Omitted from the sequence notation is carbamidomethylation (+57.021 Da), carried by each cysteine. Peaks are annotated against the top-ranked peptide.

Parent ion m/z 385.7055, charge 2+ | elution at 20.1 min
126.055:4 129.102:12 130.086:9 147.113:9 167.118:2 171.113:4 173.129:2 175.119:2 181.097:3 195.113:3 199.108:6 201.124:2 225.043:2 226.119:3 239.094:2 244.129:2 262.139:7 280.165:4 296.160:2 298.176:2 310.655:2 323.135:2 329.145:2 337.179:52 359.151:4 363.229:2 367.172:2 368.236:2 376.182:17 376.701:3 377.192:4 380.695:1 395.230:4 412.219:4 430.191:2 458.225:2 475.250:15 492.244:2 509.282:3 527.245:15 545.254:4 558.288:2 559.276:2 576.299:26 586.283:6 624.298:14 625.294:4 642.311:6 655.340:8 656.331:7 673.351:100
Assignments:
| m/z | ion |
|---|---|
| 147.113 | y1 +K |
| 262.139 | y2 +D |
| 376.182 | y3 +N |
| 475.250 | y4 +V |
| 576.299 | y5 +T |
| 673.351 | y6 +P |
| 337.179 | y6^2 |
| 195.113 | b2 +PP |
| 296.160 | b3 +T |
| 395.230 | b4 +V |
| 624.298 | b6 +ND |
| 129.102 | y1-H2O |
| 130.086 | y1-NH3 |
| 244.129 | y2-H2O |
| 458.225 | y4-NH3 |
| 558.288 | y5-H2O |
| 559.276 | y5-NH3 |
| 655.340 | y6-H2O |
| 656.331 | y6-NH3 |
| 492.244 | b5-NH3 |
| 167.118 | a2 |
| 376.701 | precursor-H2O^2 |
| 377.192 | precursor-NH3^2 |
| 171.113 | internal PT-CO |
| 173.129 | internal TV-CO |
| 181.097 | internal PT-H2O |
| 199.108 | internal PT |
| 201.124 | internal TV |
| 280.165 | internal PTV-H2O |
| 298.176 | internal PTV |
| 329.145 | internal VND |
| 412.219 | internal PTVN |
| 430.191 | internal TVND |
| 527.245 | internal PTVND |
Assignment: PPTVNDK
Reliability: near certain
Alternative assignments: none found
PTMs: none; Elemental formula: C33H55N9O12; Calculated mass: 769.3970 Da; Protein: Multiple inositol polyphosphate phosphatase 1 (MINPP1, Q9UNW1); Order taken from the database: none

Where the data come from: The sample derives from Homo sapiens. Fragment ions were generated by HCD.